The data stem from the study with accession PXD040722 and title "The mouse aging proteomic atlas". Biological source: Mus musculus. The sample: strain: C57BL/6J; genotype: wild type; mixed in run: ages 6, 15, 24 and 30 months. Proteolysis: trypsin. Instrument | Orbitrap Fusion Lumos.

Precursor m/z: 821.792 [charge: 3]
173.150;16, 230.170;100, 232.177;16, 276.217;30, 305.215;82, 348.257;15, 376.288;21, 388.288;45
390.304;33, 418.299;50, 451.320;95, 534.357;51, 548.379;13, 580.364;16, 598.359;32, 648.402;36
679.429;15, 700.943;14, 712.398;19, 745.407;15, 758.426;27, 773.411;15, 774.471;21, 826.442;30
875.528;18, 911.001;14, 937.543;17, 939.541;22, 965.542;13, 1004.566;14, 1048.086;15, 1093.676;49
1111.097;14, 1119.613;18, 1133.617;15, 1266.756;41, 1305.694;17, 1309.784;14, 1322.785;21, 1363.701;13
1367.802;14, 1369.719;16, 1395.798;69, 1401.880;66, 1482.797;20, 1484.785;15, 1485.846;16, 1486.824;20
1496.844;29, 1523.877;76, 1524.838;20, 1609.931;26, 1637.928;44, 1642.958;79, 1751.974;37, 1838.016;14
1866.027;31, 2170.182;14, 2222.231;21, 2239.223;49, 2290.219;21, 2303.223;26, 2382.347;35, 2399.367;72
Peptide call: (+304.21)-IEK(+304.21)DTAEEINNM(+15.99)K(+304.21)
Confidence: very high, 99%
Monoisotopic mass: 2462.3508 Da
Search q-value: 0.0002
Source protein: BRCA1-associated protein (Brap, Q99MP8)
Protein positions: 429-441
Stretches of unproven order: E2-A6
Assignments: 451.320 -> y1, 305.215 -> whole tag, 1395.798 -> b7, 534.357 -> y2-CH4SO, 418.299 -> b1, 1637.928 -> b9, 1266.756 -> b6, 1751.974 -> b10, 648.402 -> y3-CH4SO, 390.304 -> a1, 598.359 -> y2, 1866.027 -> b11, 826.442 -> y4, 1496.844 -> a8, 1609.931 -> a9, 1524.838 -> b8, 712.398 -> y3, 875.528 -> y5-CH4SO, 1305.694 -> y9-CH4SO, 1133.617 -> y7-CH4SO, 1838.016 -> a11, 1004.566 -> y6-CH4SO, 1367.802 -> a7